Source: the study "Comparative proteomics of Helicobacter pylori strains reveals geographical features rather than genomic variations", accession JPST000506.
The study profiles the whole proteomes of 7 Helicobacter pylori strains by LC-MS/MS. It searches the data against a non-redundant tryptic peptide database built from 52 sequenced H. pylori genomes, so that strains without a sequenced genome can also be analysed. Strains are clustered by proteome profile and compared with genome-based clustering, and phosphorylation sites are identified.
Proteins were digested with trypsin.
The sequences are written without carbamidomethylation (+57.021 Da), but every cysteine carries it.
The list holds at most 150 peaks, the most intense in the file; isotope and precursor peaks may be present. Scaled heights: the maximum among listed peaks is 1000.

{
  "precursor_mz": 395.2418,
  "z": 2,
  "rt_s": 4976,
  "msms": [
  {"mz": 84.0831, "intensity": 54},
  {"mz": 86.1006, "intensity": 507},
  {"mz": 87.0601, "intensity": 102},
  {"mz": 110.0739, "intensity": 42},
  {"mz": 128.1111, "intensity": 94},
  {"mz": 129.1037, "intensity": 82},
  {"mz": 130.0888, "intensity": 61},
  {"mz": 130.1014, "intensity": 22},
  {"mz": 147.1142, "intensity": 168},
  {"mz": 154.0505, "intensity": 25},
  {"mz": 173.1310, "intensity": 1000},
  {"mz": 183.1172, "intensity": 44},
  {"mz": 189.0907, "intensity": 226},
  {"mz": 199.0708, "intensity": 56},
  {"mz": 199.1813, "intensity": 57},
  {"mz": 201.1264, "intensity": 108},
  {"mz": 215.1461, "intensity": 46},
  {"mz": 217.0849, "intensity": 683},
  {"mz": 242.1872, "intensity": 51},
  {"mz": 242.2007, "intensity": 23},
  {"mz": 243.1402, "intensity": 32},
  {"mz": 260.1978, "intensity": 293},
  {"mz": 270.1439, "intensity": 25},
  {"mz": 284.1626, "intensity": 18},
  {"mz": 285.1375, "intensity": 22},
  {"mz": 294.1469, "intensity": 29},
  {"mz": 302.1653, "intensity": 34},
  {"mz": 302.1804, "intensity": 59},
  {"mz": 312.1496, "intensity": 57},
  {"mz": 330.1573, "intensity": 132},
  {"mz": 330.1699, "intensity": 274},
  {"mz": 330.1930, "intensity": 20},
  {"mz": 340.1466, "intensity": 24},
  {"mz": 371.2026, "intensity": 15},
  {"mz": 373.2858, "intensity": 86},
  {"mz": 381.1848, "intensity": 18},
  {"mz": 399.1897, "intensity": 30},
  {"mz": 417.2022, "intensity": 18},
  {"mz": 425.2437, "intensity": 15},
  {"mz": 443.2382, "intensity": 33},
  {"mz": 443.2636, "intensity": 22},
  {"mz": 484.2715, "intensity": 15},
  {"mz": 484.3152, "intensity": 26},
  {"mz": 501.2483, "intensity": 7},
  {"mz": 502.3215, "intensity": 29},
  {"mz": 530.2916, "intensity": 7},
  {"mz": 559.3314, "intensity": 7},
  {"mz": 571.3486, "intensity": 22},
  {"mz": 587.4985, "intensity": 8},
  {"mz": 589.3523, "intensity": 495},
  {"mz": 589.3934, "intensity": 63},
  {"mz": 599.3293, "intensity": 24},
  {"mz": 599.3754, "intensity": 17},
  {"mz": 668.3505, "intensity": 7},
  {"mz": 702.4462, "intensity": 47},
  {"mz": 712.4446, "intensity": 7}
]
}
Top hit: SLSEIIK - about even; SISEIIK - about even
Leucine and isoleucine cannot be told apart here.
Measured neutral mass: 788.469 Da
Peak annotations, assuming the first: 173.1310 a(2), 217.0849 int. SE, 589.3523 y(5), 260.1978 y(2), 330.1699 int. LSE, 189.0907 int. SE-CO, 147.1142 y(1), 201.1264 b(2), 373.2858 y(3), 129.1037 y(1)-H2O, 130.0888 y(1)-NH3, 199.0708 int. SE-H2O, 84.0831 Imm-K-NH3, 242.1872 y(2)-H2O, 702.4462 y(6), 183.1172 b(2)-H2O, 243.1402 int. EI, 399.1897 b(4)-H2O, 502.3215 y(4), 484.3152 y(4)-H2O, 270.1439 b(3)-H2O, 571.3486 y(5)-H2O, 417.2022 b(4), 530.2916 b(5)